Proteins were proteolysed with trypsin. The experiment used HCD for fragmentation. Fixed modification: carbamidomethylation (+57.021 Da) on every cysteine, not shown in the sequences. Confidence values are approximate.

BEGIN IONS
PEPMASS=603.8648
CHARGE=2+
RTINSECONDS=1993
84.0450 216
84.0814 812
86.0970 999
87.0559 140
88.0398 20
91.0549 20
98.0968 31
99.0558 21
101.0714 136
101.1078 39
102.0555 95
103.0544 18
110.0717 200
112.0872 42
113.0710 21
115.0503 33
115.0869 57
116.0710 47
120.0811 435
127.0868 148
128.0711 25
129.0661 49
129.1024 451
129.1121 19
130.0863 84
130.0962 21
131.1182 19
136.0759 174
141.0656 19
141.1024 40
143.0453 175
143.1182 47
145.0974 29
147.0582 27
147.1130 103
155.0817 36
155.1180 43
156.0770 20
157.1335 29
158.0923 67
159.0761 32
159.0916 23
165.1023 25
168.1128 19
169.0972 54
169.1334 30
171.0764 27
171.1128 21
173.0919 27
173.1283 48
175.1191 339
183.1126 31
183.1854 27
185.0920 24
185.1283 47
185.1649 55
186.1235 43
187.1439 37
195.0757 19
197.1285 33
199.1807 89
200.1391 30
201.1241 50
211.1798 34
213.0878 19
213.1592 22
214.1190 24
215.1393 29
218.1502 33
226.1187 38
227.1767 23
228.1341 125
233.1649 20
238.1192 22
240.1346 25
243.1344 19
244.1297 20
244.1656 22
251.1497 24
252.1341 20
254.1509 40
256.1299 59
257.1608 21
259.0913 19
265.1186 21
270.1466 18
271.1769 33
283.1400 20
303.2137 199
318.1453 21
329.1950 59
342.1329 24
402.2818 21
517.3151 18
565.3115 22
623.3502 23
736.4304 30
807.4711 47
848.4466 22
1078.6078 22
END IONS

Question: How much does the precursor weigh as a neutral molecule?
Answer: (m/z − 1.00728) × 2 = 1205.715 Da.

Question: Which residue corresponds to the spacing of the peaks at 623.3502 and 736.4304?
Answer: The step is 113.0802; leucine or isoleucine (L/I) has residue mass 113.0841 and matches it.

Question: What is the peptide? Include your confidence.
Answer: KGTIALATYLR
Reliability: firm

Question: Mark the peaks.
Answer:
84.0814,imm K-NH3
86.0970,imm L/I
101.1078,a1
112.0872,imm R-NH3
129.1121,imm R
136.0759,imm Y
158.0923,y1-NH3
168.1128,b2-H2O
169.0972,b2-NH3
175.1191,y1
186.1235,b2
270.1466,b3-NH3
271.1769,y2-NH3
623.3502,y5
736.4304,y6
807.4711,y7

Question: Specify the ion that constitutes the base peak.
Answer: That peak, m/z 86.0970, is imm L/I: the immonium ion of leucine or isoleucine.

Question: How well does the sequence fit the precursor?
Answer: From the calculated m/z, 603.8639, an error of +1.5 ppm follows.

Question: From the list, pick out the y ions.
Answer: y1, y5, y6 and y7.